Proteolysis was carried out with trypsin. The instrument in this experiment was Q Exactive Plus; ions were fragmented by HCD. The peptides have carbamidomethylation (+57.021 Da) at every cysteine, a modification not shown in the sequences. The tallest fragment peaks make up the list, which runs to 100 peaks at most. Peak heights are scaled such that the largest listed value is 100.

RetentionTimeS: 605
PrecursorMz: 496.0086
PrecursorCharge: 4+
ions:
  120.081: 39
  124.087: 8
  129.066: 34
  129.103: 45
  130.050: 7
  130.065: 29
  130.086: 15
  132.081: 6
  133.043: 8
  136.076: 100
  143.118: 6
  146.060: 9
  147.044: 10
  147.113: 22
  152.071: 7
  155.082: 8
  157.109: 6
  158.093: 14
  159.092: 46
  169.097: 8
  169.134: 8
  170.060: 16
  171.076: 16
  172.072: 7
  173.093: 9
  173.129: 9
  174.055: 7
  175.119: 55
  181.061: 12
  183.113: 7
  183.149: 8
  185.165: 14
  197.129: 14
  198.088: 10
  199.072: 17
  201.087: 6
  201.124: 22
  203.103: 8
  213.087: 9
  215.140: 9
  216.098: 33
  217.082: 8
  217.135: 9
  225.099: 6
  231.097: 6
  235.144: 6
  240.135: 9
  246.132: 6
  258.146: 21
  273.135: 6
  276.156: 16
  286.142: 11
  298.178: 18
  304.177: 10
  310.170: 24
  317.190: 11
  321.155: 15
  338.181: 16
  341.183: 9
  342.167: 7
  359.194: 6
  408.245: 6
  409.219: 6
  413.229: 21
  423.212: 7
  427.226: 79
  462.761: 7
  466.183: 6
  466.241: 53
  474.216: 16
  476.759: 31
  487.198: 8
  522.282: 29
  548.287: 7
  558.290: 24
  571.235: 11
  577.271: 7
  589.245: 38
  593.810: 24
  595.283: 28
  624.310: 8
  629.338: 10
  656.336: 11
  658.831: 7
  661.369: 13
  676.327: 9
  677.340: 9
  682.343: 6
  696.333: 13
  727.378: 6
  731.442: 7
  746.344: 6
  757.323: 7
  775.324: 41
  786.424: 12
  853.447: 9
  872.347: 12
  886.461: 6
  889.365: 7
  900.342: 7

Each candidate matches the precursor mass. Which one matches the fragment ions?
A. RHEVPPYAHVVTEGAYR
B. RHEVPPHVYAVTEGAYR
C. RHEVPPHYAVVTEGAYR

B.

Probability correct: 99%
Fragment matches: 136.08 [imm. Y], 157.11 [y1-H2O], 158.09 [y1-NH3], 175.12 [y1], 203.10 [b3-H2O^2], 276.16 [b2-H2O], 310.17 [b5^2], 321.16 [y2-NH3], 338.18 [y2], 409.22 [y3], 423.21 [b3], 427.23 [b7^2], 466.24 [y4], 476.76 [b8^2], 522.28 [b4], 558.29 [b9^2], 577.27 [y5-H2O], 593.81 [b10^2], 595.28 [y5], 624.31 [y11-H2O^2], 696.33 [y6], 853.45 [b7]